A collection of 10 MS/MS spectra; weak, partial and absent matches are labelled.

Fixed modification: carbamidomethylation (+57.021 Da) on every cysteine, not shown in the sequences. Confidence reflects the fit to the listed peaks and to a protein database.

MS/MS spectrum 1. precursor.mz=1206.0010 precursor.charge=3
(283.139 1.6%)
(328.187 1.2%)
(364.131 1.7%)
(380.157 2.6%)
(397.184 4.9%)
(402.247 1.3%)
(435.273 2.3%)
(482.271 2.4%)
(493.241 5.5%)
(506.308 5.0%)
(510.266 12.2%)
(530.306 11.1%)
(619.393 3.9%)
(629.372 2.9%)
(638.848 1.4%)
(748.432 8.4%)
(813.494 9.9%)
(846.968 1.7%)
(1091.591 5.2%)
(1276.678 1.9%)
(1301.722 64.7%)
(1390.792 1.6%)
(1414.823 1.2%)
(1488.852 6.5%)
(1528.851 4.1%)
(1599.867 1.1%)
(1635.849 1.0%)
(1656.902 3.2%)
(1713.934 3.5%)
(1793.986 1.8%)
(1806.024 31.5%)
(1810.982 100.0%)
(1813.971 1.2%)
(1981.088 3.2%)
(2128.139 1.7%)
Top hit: ALIHALEKEGVDIVFGLPGGANLPIYDALVGANLR
Chance of being right: 99%
Molecular formula: C166H267N43O47
Precursor error: -0.4 ppm
Intensity explained: 95%
Organism: Nitrososphaera viennensis
Peak identities: 283.139 [internal PGGA], 328.187 [internal VDI], 397.184 [internal PGGAN], 402.247 [y(3)], 435.273 [b(4)], 506.308 [b(5)], 510.266 [internal PGGANL], 530.306 [y(5)], 619.393 [b(6)], 629.372 [y(6)], 638.848 [b(12)++], 748.432 [b(7)], 813.494 [y(8)], 846.968 [b(16)++], 1091.591 [y(10)], 1276.678 [b(12)], 1301.722 [y(12)], 1414.823 [y(13)], 1488.852 [b(14)], 1528.851 [y(14)], 1599.867 [y(15)], 1656.902 [y(16)], 1713.934 [y(17)], 1793.986 [y(18)-NH3], 1806.024 [b(17)], 1810.982 [y(18)], 1981.088 [y(20)], 2128.139 [y(21)]

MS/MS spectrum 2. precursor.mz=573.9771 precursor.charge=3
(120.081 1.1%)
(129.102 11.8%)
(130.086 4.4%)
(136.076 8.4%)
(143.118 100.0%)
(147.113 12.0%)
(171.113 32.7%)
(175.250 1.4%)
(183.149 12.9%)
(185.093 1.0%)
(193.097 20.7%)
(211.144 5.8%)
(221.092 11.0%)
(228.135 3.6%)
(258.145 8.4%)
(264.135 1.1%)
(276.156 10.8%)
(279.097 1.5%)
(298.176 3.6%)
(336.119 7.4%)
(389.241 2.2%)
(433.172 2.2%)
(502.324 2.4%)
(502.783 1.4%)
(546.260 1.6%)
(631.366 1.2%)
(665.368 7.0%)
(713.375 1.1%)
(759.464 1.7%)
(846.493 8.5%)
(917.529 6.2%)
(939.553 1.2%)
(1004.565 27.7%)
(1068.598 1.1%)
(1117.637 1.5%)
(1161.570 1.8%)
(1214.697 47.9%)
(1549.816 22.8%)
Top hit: AVGYDPLSASKELIEK
Chance of being right: 99%
Molecular formula: C77H126N18O26
Precursor error: +0.2 ppm
Intensity explained: 97%
Organism: Nitrososphaera viennensis
Peak identities: 129.102 [y(1)-H2O], 130.086 [y(1)-NH3], 136.076 [imm Y], 143.118 [a(2)], 147.113 [y(1)], 171.113 [b(2)], 183.149 [internal PL-CO], 193.097 [internal GY-CO], 211.144 [internal PL], 221.092 [internal GY], 228.135 [b(3)], 258.145 [y(2)-H2O], 276.156 [y(2)], 279.097 [internal YD], 298.176 [internal PLS], 336.119 [internal GYD], 389.241 [y(3)], 433.172 [internal GYDP], 502.324 [y(4)], 502.783 [y(9)++], 631.366 [y(5)], 665.368 [y(12)++], 759.464 [y(6)], 846.493 [y(7)], 917.529 [y(8)], 1004.565 [y(9)], 1117.637 [y(10)], 1214.697 [y(11)], 1549.816 [y(14)]

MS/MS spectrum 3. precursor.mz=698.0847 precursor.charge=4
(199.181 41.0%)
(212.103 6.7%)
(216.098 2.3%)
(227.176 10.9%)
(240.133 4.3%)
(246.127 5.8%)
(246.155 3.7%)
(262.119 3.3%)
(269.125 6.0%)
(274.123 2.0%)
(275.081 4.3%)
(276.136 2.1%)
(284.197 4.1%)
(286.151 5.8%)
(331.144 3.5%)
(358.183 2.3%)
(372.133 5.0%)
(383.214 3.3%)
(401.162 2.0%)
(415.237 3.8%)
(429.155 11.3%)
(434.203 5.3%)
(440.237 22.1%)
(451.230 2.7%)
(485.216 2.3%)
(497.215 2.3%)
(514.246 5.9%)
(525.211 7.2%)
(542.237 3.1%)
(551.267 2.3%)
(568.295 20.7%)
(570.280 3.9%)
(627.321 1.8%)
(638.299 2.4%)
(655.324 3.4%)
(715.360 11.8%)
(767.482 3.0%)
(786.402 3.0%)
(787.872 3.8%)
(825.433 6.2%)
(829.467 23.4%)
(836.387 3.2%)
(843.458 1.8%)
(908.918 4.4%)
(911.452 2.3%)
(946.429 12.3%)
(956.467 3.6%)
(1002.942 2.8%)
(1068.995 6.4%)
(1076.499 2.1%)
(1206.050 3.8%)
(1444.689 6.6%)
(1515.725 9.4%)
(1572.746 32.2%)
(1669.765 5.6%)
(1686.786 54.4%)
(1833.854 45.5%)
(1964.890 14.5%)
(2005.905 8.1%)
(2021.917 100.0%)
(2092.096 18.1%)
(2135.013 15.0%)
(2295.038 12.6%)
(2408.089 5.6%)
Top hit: IIGPNCIGMFNGANRLDCAFQGHAR
Chance of being right: 99%
Molecular formula: C118H185N39O34S3
Precursor error: -0.4 ppm
Intensity explained: 80%
Organism: Nitrososphaera viennensis
Peak identities: 199.181 [a(2)], 212.103 [internal PN], 227.176 [b(2)], 246.127 [internal CI-CO], 246.155 [y(2)], 262.119 [internal FN], 269.125 [internal GPN], 274.123 [internal CI], 275.081 [internal NC], 276.136 [y(5)-NH3++], 284.197 [b(3)], 331.144 [internal CIG], 358.183 [y(6)++], 372.133 [internal PNC], 383.214 [y(3)], 429.155 [internal GPNC], 440.237 [y(4)], 485.216 [internal PNCI], 542.237 [internal PNCIG], 551.267 [y(5)-NH3], 568.295 [y(5)], 638.299 [b(6)-NH3], 655.324 [b(6)], 715.360 [y(6)], 786.402 [y(7)], 825.433 [b(8)], 908.918 [y(16)-NH3++], 946.429 [y(8)], 956.467 [b(9)], 1002.942 [y(18)-NH3++], 1444.689 [y(12)], 1515.725 [y(13)], 1572.746 [y(14)], 1669.765 [y(15)-NH3], 1686.786 [y(15)], 1833.854 [y(16)], 1964.890 [y(17)], 2021.917 [y(18)], 2135.013 [y(19)], 2295.038 [y(20)]

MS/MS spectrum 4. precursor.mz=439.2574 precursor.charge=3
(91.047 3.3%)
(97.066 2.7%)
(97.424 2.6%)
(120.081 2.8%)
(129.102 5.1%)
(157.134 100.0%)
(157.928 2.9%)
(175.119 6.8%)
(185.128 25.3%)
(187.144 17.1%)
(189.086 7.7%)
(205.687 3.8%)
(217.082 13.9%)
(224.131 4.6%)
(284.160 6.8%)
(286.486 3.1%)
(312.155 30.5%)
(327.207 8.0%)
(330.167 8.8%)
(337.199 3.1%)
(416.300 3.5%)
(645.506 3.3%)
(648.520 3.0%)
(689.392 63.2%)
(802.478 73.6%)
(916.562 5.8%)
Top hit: ALDTILGTDKIR
Chance of being right: 90%
Molecular formula: C57H102N16O19
Precursor error: -0.3 ppm
Intensity explained: 81%
Organism: Nitrososphaera viennensis
Peak identities: 157.134 [a(2)], 175.119 [y(1)], 185.128 [b(2)], 189.086 [internal DT-CO], 217.082 [internal DT], 312.155 [internal LDT-H2O], 330.167 [internal LDT], 416.300 [y(3)], 689.392 [y(6)], 802.478 [y(7)]

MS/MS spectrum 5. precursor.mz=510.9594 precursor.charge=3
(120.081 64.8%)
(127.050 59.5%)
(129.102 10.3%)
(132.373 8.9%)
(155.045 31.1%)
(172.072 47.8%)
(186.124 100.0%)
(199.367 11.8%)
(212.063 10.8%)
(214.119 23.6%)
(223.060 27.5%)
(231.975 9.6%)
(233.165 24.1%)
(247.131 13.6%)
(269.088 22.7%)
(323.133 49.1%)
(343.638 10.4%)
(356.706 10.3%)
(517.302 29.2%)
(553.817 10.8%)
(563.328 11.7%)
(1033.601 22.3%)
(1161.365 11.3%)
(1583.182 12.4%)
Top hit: GNNVLFIRLEKDL
Chance of being right: 90%
Molecular formula: C69H115N19O20
Precursor error: -0.1 ppm
Intensity explained: 37%
Organism: Nitrososphaera viennensis
Peak identities: 120.081 [imm F], 155.045 [b(2)-NH3], 172.072 [b(2)], 247.131 [y(2)], 269.088 [b(3)-NH3], 517.302 [y(8)++], 1033.601 [y(8)]

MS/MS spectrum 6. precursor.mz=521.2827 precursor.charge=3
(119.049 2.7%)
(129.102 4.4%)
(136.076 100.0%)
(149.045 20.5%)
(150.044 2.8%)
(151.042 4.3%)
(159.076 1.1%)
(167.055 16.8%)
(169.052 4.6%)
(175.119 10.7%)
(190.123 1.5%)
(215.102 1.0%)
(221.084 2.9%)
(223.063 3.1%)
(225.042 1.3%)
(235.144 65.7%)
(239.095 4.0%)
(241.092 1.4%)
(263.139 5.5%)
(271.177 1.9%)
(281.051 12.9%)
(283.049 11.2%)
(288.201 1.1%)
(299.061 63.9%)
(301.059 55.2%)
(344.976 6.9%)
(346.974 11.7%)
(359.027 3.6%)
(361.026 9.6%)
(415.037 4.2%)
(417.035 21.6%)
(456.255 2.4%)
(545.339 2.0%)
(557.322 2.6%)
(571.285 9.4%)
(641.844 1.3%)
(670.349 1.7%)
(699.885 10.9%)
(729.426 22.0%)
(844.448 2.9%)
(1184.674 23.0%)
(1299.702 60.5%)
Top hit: YVDALRDPSSGILR
Chance of being right: 99%
Molecular formula: C68H112N20O22
Precursor error: +0.2 ppm
Intensity explained: 53%
Organism: Nitrososphaera viennensis
Peak identities: 136.076 [imm Y], 175.119 [y(1)], 215.102 [internal VD], 235.144 [a(2)], 263.139 [b(2)], 271.177 [y(2)-NH3], 288.201 [y(2)], 456.255 [internal DALR], 545.339 [y(5)], 557.322 [y(10)++], 641.844 [y(12)-NH3++], 699.885 [y(13)++], 729.426 [y(7)], 844.448 [y(8)], 1184.674 [y(11)], 1299.702 [y(12)]

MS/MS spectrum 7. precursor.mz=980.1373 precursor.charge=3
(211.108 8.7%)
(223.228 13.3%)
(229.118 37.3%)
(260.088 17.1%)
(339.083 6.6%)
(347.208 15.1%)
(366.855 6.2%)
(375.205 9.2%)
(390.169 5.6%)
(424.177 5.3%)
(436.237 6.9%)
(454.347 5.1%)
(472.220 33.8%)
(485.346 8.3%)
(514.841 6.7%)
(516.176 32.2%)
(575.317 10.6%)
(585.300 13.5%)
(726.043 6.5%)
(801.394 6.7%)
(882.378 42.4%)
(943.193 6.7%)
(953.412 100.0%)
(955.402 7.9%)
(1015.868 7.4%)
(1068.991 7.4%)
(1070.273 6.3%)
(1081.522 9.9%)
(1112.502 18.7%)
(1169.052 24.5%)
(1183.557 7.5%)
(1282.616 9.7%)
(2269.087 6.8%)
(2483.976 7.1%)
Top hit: EVFGGLLSSFFKDTDDVKAGFEEMNR
Chance of being right: 60%
Peak identities: 211.108 [b(2)-H2O], 229.118 [b(2)], 375.205 [internal FGGL], 472.220 [b(5)-H2O], 585.300 [b(6)-H2O], 882.378 [y(7)], 953.412 [y(8)], 1081.522 [y(9)]

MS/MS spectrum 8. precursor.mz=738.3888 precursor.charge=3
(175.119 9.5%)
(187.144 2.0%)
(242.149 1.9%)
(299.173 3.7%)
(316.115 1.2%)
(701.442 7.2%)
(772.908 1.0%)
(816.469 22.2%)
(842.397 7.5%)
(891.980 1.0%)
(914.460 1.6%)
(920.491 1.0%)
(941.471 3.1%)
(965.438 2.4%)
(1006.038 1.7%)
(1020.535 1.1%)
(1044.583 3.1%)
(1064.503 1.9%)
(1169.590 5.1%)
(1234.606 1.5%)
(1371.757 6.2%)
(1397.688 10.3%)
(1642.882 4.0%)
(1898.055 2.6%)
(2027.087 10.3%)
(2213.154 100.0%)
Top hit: ADEVRVGDVVELDDRTGIVR
Chance of being right: 90%
Molecular formula: C92H157N29O34
Precursor error: -0.1 ppm
Intensity explained: 91%
Organism: Nitrososphaera viennensis
Peak identities: 175.119 [y(1)], 316.115 [b(3)], 701.442 [y(6)], 816.469 [y(7)], 842.397 [b(8)], 914.460 [y(8)-NH3], 941.471 [b(9)], 1044.583 [y(9)], 1169.590 [b(11)], 1371.757 [y(12)], 1397.688 [b(13)], 1642.882 [y(15)], 1898.055 [y(17)], 2027.087 [y(18)], 2213.154 [precursor]

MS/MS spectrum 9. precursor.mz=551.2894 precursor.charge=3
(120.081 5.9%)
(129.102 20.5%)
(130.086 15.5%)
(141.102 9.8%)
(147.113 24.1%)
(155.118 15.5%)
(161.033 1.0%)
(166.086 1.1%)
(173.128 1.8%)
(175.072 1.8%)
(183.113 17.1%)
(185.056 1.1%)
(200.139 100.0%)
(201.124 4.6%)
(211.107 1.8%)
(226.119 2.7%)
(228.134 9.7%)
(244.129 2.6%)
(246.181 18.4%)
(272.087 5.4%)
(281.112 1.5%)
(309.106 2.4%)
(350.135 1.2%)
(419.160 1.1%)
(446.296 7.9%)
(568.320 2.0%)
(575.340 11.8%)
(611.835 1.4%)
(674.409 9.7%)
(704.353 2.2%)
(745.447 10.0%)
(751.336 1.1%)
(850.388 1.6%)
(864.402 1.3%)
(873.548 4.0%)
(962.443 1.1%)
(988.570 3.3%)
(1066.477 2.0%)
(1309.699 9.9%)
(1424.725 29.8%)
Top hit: NIDSSFDKAVESIVK
Chance of being right: 99%
Molecular formula: C72H118N18O26
Precursor error: -0.1 ppm
Intensity explained: 87%
Organism: Nitrososphaera viennensis
Peak identities: 120.081 [imm F], 129.102 [y(1)-H2O], 130.086 [y(1)-NH3], 147.113 [y(1)], 173.128 [internal SI-CO], 175.072 [internal SS], 183.113 [internal SI-H2O], 200.139 [a(2)], 201.124 [internal SI], 211.107 [b(2)-NH3], 228.134 [b(2)], 244.129 [internal DK], 246.181 [y(2)], 350.135 [internal SFD], 446.296 [y(4)], 568.320 [y(10)++], 575.340 [y(5)], 611.835 [y(11)++], 674.409 [y(6)], 704.353 [y(13)-NH3++], 745.447 [y(7)], 873.548 [y(8)], 988.570 [y(9)], 1309.699 [y(12)], 1424.725 [y(13)]

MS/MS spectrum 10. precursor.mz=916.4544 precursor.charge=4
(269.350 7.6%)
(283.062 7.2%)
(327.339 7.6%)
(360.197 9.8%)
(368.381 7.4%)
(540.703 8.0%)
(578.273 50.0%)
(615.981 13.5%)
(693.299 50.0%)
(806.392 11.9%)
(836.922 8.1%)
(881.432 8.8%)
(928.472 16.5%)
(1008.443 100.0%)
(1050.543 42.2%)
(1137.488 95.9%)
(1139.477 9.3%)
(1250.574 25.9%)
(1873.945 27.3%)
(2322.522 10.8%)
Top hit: [Acetyl]-GHDKPVATLTSHSAVESIVGALAELESDIDSMNAR
Chance of being right: 80%
Alternative assignments: GHDK[Acetyl]PVATLTSHSAVESIVGALAELESDIDSMNAR (confidence 10%)
Positional isomers that this scan does not fully resolve.
Organism: Nitrososphaera viennensis
Peak identities (first sequence): 360.197 [y(3)], 578.273 [y(5)], 693.299 [y(6)], 806.392 [y(7)], 836.922 [b(16)++], 928.472 [b(18)-NH3++], 1008.443 [y(9)], 1050.543 [b(21)++], 1137.488 [y(10)], 1250.574 [y(11)]

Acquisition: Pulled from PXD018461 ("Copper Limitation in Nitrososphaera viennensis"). The sample originates from Nitrososphaera viennensis EN76. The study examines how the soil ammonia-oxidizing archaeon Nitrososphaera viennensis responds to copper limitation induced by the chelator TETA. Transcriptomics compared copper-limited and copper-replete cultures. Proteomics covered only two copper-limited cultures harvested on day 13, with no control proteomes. Proteins were digested with trypsin. Which instrument? Q Exactive Plus. Fragment m/z values are singly charged equivalents where a charge could be assigned, and as recorded otherwise.